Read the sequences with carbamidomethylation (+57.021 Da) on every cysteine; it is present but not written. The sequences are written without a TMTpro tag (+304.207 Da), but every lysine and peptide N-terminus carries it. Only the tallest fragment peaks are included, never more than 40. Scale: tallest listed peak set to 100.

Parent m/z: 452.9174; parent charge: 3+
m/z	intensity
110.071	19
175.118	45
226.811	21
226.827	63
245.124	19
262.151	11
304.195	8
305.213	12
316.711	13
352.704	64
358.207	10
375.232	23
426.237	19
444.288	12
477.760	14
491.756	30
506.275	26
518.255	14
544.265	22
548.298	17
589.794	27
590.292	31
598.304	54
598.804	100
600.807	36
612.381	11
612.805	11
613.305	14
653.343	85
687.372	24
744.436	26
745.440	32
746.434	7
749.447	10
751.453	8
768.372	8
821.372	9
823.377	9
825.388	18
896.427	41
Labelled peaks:
653.343  y_5
352.704  b_4 2+
175.118  y_1
896.427  y_8
491.756  b_6 2+
506.275  y_4
687.372  b_4-NH3
375.232  y_3
245.124  y_2-NH3
426.237  b_5 2+
825.388  y_7
548.298  b_7 2+
305.213  intact tag
262.151  y_2
358.207  y_3-NH3
768.372  y_6
Peptide: RAGDFMLSR, confident, 99%
Elemental formula: C52[13C]7H98N16[15N]2O16S
Monoisotopic mass: 1355.7304 Da
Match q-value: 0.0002

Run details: The sample was digested using trypsin. The instrument was Orbitrap Fusion Lumos.